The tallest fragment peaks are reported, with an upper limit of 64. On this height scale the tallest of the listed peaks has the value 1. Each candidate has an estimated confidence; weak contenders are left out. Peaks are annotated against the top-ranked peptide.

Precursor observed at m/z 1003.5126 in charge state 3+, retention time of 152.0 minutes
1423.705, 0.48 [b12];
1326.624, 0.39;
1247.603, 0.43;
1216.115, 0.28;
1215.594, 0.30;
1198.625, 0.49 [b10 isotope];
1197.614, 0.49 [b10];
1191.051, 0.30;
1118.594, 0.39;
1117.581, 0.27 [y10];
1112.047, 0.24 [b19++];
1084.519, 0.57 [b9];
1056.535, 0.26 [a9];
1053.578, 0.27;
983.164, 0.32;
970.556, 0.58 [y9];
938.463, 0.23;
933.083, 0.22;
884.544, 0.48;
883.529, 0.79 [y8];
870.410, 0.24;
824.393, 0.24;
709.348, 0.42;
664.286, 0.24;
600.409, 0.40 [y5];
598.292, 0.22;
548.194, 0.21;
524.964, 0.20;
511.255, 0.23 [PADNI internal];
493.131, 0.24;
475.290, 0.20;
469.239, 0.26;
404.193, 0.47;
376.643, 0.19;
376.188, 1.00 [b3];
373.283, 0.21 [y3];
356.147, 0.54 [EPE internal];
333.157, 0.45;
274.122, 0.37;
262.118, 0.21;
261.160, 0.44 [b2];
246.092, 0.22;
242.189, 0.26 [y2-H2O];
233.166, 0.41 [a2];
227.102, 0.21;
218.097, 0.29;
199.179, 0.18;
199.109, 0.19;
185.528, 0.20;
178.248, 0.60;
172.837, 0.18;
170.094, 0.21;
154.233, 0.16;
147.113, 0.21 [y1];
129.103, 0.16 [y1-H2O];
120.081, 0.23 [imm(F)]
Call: IFDIC[+57.0215]LQGHLPEPEELM[+15.9949]SPADNILLK (fairly confident, 90%)
Mods: carbamidomethylation on C5 and oxidation on M17
Elemental formula: C134H214N32O42S2
Calculated monoisotopic mass: 3007.5035 Da
Error: +4.1 ppm
Explained intensity: 45%
Protein match: Glycogen [starch] synthase (gsy-1, Q9U2D9)
Position in protein: 426-451
Species: Caenorhabditis elegans
Measured neutral mass: 3007.516 Da

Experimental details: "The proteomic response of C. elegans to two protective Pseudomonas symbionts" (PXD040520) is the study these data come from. Taxonomy: Caenorhabditis elegans. Recorded for this sample: material: whole body; genotype: wild type; treatment: Pseudomonas lurida MYb11; time: 12 h post L4 (young adult); medium: peptone-free medium plates. Digestion was done with trypsin. The spectra come from Orbitrap Fusion Lumos, and fragmentation was by HCD.